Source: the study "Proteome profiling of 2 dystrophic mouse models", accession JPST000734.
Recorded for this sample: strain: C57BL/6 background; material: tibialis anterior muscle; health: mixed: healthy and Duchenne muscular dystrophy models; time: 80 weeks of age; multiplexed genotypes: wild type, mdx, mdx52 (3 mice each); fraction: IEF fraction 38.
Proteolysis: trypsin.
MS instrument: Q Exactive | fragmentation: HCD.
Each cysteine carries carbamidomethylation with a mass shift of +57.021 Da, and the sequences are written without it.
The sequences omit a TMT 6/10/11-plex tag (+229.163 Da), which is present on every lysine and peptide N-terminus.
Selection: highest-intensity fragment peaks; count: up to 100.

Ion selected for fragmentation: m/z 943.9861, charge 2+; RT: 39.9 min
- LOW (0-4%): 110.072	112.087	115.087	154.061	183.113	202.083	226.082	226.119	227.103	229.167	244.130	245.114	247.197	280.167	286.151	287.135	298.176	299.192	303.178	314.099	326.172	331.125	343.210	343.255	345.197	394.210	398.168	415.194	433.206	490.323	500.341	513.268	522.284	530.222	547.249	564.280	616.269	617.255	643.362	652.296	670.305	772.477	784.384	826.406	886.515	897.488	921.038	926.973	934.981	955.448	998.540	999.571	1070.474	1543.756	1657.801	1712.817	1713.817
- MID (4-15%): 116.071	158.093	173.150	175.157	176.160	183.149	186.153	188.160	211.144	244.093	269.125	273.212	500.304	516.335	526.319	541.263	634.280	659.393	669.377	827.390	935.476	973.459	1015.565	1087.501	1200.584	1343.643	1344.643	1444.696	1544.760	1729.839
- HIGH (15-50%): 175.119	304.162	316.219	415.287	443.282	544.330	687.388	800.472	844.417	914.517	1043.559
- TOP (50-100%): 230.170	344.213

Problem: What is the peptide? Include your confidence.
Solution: NVTE(me)LNEPLSNEER 90%

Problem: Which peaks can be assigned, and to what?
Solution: y1 (175.119) | y2 (304.162) | y3 (433.206) | y4 (547.249) | y5 (634.280) | y7 (844.417) | y8 (973.459) | y9 (1087.501) | y10 (1200.584) | y11 (1343.643) | y12 (1444.696) | y13 (1543.756) | b1 (344.213) | b2 (443.282) | b3 (544.330) | b4 (687.388) | b5 (800.472) | b6 (914.517) | b7 (1043.559) | y1-NH3 (158.093) | y2-H2O (286.151) | y2-NH3 (287.135) | y3-H2O (415.194) | y4-NH3 (530.222) | y5-H2O (616.269) | y5-NH3 (617.255) | y7-H2O (826.406) | y7-NH3 (827.390) | y8-H2O (955.448) | y9-NH3 (1070.474) | b3-H2O (526.319) | b4-H2O (669.377) | b6-NH3 (897.488) | a1 (316.219) | a2 (415.287) | a3 (516.335) | a4 (659.393) | a5 (772.477) | a6 (886.515) | a7 (1015.565) | precursor-H2O++ (934.981) | precursor-NH3++ (935.476) | PL-CO internal (183.149) | SN internal (202.083) | PL internal (211.144) | NE-H2O internal (226.082) | EP internal (227.103) | NE internal (244.093) | TE(me) internal (245.114) | PLS-H2O internal (280.167) | PLS internal (298.176) | SNE internal (331.125) | PLSNE internal (541.263) | PLSNEE internal (670.305) | immonium R-NH3 (112.087) | cleaved tag (230.170) | y11 isotope (1344.643) | y13 isotope (1544.760)

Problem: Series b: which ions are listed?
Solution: b1, b2, b3, b4, b5, b6 and b7.